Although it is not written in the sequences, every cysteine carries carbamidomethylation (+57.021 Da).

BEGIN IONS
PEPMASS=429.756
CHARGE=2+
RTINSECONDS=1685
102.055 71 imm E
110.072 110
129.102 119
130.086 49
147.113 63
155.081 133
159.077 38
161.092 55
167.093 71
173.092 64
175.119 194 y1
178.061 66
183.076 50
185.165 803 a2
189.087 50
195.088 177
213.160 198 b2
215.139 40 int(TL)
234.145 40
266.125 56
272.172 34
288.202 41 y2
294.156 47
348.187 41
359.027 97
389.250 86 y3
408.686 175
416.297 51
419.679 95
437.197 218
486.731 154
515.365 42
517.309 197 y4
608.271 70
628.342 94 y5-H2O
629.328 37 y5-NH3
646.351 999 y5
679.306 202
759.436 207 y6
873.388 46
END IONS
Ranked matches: {"VIEQTLR": "99%"}
Mods: none
Elemental formula: C37H67N11O12
Theoretical neutral mass: 857.4971 Da
Intensity explained: 55%
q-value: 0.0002
Protein: Acetyl-coenzyme A carboxylase carboxyl transferase subunit beta, chloroplastic (accD, P12217)
Organism: Marchantia polymorpha

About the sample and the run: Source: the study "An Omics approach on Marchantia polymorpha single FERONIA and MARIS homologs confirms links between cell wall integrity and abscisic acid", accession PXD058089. The sample material stems from Marchantia polymorpha. The protein sample was treated with trypsin for digestion. Instrument used: Q Exactive Plus. Fragmentation used: HCD.